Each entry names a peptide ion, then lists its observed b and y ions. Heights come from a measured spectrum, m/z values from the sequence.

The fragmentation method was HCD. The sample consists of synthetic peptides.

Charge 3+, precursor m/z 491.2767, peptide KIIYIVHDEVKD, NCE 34
134.045,999 = y(1)+
242.186,98 = b(2)+
262.140,404 = y(2)+
355.270,76 = b(3)+
361.208,128 = y(3)+
371.672,240 = y(6)++
421.206,92 = y(7)++
434.276,40 = b(7)++
477.748,101 = y(8)++
490.251,76 = y(4)+
491.790,122 = b(8)++
518.334,89 = b(4)+
556.311,244 = b(9)++
559.280,242 = y(9)++
605.278,177 = y(5)+
605.845,21 = b(10)++
615.822,205 = y(10)++
631.418,105 = b(5)+
672.364,59 = y(11)++
730.486,59 = b(6)+
742.337,308 = y(6)+
841.405,182 = y(7)+
954.489,122 = y(8)+
1111.615,20 = b(9)+
1117.552,141 = y(9)+

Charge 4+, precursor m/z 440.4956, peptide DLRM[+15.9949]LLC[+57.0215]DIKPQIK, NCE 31
147.113,243 = y(1)+
193.113,35 = b(3)++
229.118,66 = b(2)+
243.158,34 = y(4)++
260.197,127 = y(2)+
266.631,178 = b(4)++
307.205,52 = y(5)++
323.173,87 = b(5)++
334.520,43 = y(8)+++
363.747,212 = y(6)++
385.219,791 = b(3)+
388.255,32 = y(3)+
421.261,129 = y(7)++
485.308,999 = y(4)+
501.276,939 = y(8)++
510.955,265 = y(12)+++
517.244,12 = b(8)++
532.255,364 = b(4)+
548.649,42 = y(13)+++
557.818,200 = y(9)++
613.403,309 = y(5)+
645.339,586 = b(5)+
726.487,150 = y(6)+
758.423,101 = b(6)+
841.514,119 = y(7)+
918.454,33 = b(7)+
1001.545,28 = y(8)+

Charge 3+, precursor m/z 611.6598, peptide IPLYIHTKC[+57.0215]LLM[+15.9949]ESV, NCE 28
118.086,586 = y(1)+
205.118,999 = y(2)+
211.144,775 = b(2)+
324.228,124 = b(3)+
334.161,125 = y(3)+
369.221,35 = b(6)++
481.196,170 = y(4)+
487.292,241 = b(4)+
563.807,156 = b(9)++
594.280,94 = y(5)+
600.376,76 = b(5)+
617.302,102 = y(10)++
620.350,366 = b(10)++
673.844,69 = y(11)++
676.892,125 = b(11)++
750.409,198 = b(12)++
755.376,190 = y(12)++
811.918,267 = y(13)++
814.931,197 = b(13)++
858.447,98 = b(14)++
860.444,723 = y(14)++
995.490,74 = y(8)+
1096.538,92 = y(9)+
1126.608,93 = b(9)+
1233.597,123 = y(10)+
1239.692,142 = b(10)+
1346.681,34 = y(11)+

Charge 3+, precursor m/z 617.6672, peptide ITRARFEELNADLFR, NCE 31
175.119,294 = y(1)+
215.139,27 = b(2)+
299.693,76 = b(5)++
322.187,38 = y(2)+
368.193,7 = y(6)++
371.240,29 = b(3)+
373.227,14 = b(6)++
435.271,547 = y(3)+
437.748,125 = b(7)++
502.270,136 = b(8)++
550.298,95 = y(4)+
558.812,27 = b(9)++
615.833,81 = b(10)++
621.336,117 = y(5)+
651.352,36 = b(11)++
705.362,9 = y(11)++
708.865,999 = b(12)++
735.378,135 = y(6)+
740.881,52 = y(12)++
765.407,187 = b(13)++
818.931,10 = y(13)++
838.941,125 = b(14)++
848.462,107 = y(7)+
977.505,43 = y(8)+
1106.548,10 = y(9)+
1253.616,13 = y(10)+

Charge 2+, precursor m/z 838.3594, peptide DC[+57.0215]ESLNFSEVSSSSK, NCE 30
147.113,78 = y(1)+
234.145,104 = y(2)+
276.065,747 = b(2)+
321.177,145 = y(3)+
405.107,370 = b(3)+
408.209,264 = y(4)+
492.139,253 = b(4)+
495.241,659 = y(5)+
594.309,293 = y(6)+
605.224,63 = b(5)+
719.266,52 = b(6)+
723.352,214 = y(7)+
810.384,832 = y(8)+
866.335,97 = b(7)+
957.452,584 = y(9)+
1071.495,999 = y(10)+
1184.579,293 = y(11)+
1271.611,402 = y(12)+
1400.654,147 = y(13)+

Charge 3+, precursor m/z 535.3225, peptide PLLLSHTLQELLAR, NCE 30
175.119,66 = y(1)+
211.144,487 = b(2)+
246.156,78 = y(2)+
324.228,110 = b(3)+
331.205,100 = b(6)++
381.729,121 = b(7)++
472.324,98 = y(4)+
540.812,160 = y(9)++
584.328,246 = y(10)++
601.367,216 = y(5)+
640.870,366 = y(11)++
697.412,999 = y(12)++
729.425,246 = y(6)+
753.954,449 = y(13)++
842.509,206 = y(7)+
943.557,149 = y(8)+

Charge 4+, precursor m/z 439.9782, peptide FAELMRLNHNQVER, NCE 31
175.119,516 = y(1)+
219.113,220 = b(2)+
304.162,149 = y(2)+
391.699,162 = y(6)++
403.230,302 = y(3)+
470.586,283 = y(11)+++
505.262,127 = y(8)++
513.600,597 = y(12)+++
531.289,540 = y(4)+
537.279,963 = y(13)+++
583.313,130 = y(9)++
592.280,47 = b(5)+
645.331,563 = y(5)+
648.833,619 = y(10)++
705.375,999 = y(11)++
769.896,278 = y(12)++
782.390,116 = y(6)+
896.433,45 = y(7)+

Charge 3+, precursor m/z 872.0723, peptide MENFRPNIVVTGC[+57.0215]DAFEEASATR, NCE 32
175.119,288 = y(1)+
261.090,153 = b(2)+
276.167,118 = y(2)+
347.204,178 = y(3)+
375.133,72 = b(3)+
434.236,344 = y(4)+
445.203,381 = b(7)++
501.745,438 = b(8)++
505.273,473 = y(5)+
551.279,248 = b(9)++
600.813,70 = b(10)++
634.315,710 = y(6)+
678.303,236 = b(5)+
763.358,950 = y(7)+
889.398,444 = b(7)+
910.427,999 = y(8)+
981.464,681 = y(9)+
1002.483,772 = b(8)+
1096.491,523 = y(10)+
1101.551,929 = b(9)+
1200.619,642 = b(10)+
1256.521,400 = y(11)+
1301.667,182 = b(11)+
1313.543,700 = y(12)+
1358.688,162 = b(12)+
1414.590,714 = y(13)+
1513.659,267 = y(14)+
1633.746,68 = b(14)+

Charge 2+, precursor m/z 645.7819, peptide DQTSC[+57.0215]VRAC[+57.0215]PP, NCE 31
116.071,310 = y(1)+
213.123,999 = y(2)+
244.093,418 = b(2)+
345.140,129 = b(3)+
859.391,159 = y(7)+
946.423,226 = y(8)+
1047.471,424 = y(9)+
1078.440,516 = b(9)+